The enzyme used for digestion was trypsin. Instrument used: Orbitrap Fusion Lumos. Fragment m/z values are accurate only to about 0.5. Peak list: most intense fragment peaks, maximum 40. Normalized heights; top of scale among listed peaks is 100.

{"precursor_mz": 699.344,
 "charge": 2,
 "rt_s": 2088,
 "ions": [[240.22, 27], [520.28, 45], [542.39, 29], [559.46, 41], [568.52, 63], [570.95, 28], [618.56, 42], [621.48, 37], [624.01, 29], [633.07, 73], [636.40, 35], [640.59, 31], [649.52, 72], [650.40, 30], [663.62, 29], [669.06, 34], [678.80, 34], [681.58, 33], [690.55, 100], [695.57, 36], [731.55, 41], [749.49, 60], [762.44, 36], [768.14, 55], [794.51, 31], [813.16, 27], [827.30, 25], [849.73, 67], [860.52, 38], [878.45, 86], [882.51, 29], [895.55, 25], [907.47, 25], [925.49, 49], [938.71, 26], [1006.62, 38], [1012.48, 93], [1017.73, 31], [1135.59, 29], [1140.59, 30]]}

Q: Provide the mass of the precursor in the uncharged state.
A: (m/z − 1.00728) × 2 = 1396.673 Da.

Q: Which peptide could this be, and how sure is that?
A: VGTKSYIEKEED (firm, 99%)

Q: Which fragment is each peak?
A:
b3-H2O 240.22
y4 520.28
b10^2 568.52
y9^2 570.95
y10^2 621.48
b11-H2O^2 624.01
b11^2 633.07
b6 636.40
p-H2O^2 690.55
b7 749.49
y6 762.44
b8-H2O 860.52
b8 878.45
y7-H2O 907.47
y7 925.49
b9 1006.62
y8 1012.48
b10 1135.59
y9 1140.59

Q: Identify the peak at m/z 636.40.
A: Ion: b6. m/z: 636.40. Corresponds to the first 6 residues (VGTKSY), charge 1+.

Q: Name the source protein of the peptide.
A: Nuclear speckle splicing regulatory protein 1 (NSRP1, A0A6J0UEN8), residues 503 to 514.